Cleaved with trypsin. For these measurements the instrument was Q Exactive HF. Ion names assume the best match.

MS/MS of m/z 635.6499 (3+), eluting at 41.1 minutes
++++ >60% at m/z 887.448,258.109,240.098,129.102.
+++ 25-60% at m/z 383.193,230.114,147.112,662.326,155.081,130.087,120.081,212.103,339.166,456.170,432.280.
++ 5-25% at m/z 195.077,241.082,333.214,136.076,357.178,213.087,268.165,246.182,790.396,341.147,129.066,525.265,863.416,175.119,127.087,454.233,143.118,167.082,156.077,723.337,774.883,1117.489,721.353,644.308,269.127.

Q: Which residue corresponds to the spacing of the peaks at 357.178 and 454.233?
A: Gap: 97.055 | Match: proline (P) | Residue mass: 97.053

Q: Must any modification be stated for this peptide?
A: No, none to report.

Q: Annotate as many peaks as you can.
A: 147.112 = y1 | 246.182 = y2 | 333.214 = y3 | 432.280 = y4 | 790.396 = y8 | 887.448 = y9 | 774.883 = y16++ | 258.109 = b2 | 357.178 = b3 | 454.233 = b4 | 129.102 = y1-H2O | 130.087 = y1-NH3 | 240.098 = b2-H2O | 241.082 = b2-NH3 | 339.166 = b3-H2O | 721.353 = b7-H2O | 230.114 = a2 | 127.087 = int. PG-CO | 155.081 = int. PG | 212.103 = int. PGG | 268.165 = int. PGL | 341.147 = int. PGGE | 383.193 = int. EVPG | 456.170 = int. PGGED | 525.265 = int. PGLDAA

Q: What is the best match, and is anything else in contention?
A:
  QEVPGLDAAHPGGEDVSVK (confidence 0.99)

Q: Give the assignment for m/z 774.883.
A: m/z 774.883, ion y16++, the last 16 residues (PGLDAAHPGGEDVSVK), charge 2+.

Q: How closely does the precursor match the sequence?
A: m/z calculated: 635.6498. Resulting error: +0.2 ppm.